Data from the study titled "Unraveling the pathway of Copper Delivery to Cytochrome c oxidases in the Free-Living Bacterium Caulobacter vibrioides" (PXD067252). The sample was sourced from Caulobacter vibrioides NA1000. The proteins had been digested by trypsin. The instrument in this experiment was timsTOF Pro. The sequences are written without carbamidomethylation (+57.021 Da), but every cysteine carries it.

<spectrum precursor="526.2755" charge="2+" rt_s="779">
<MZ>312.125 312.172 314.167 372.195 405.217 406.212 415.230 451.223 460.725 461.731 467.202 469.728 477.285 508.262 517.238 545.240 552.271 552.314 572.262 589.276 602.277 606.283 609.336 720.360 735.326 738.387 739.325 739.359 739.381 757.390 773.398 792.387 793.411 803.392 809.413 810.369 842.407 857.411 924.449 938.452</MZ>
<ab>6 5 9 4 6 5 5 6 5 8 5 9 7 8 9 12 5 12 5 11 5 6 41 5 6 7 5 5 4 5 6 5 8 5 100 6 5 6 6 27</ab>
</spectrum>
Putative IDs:
* IEAEGGKYGK - 0.99
Modifications: none
Chemical formula: C46H74N12O16
Precursor error: +1.8 ppm
Bonds covered: 5 of 9
Organism: Caulobacter vibrioides
Observed mass: 1050.536 Da
Residues the ladder does not order: G6-K10
Matched peaks: 314.167 b3, 405.217 y8(2+), 460.725 y9-H2O(2+), 469.728 y9(2+), 552.314 y5, 609.336 y6, 720.360 y7-H2O, 738.387 y7, 792.387 y8-NH3, 809.413 y8, 938.452 y9